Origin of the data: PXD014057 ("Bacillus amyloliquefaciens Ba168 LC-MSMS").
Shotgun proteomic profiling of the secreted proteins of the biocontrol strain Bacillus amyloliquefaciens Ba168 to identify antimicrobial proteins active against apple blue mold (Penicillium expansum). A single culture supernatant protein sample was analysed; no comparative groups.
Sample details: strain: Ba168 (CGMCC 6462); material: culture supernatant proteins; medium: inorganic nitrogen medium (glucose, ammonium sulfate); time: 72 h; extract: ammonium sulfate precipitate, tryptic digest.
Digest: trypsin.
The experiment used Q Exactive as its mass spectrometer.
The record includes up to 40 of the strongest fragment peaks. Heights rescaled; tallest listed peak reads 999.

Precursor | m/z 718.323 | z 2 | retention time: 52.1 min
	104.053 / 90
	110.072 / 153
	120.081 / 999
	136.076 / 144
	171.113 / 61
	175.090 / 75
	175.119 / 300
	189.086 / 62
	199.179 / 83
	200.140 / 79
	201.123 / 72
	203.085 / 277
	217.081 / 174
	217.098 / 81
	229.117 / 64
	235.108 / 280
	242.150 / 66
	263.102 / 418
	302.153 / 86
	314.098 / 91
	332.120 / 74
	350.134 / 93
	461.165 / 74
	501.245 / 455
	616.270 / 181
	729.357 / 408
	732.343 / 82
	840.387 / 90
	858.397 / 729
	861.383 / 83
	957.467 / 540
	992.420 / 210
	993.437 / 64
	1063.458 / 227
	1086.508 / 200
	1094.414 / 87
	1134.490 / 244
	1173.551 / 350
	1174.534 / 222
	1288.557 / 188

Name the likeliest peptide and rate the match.
FDSEVEIDYYR (99%)

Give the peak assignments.
120.081 -> immonium F | 136.076 -> immonium Y | 175.119 -> y_1 | 189.086 -> internal SE-CO | 201.123 -> internal EV-CO | 217.081 -> internal SE | 229.117 -> internal EV | 235.108 -> a_2 | 263.102 -> b_2 | 332.120 -> b_3-H2O | 350.134 -> b_3 | 461.165 -> b_4-H2O | 501.245 -> y_3 | 616.270 -> y_4 | 729.357 -> y_5 | 840.387 -> y_6-H2O | 858.397 -> y_6 | 957.467 -> y_7 | 1086.508 -> y_8 | 1173.551 -> y_9 | 1288.557 -> y_10

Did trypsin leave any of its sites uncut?
No missed sites.

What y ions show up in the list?
y1, y3, y4, y5, y6, y7, y8, y9 and y10.

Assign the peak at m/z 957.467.
m/z 957.467 = y_7; the last 7 residues (VEIDYYR), charge 1+.

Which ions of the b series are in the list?
b2 and b3.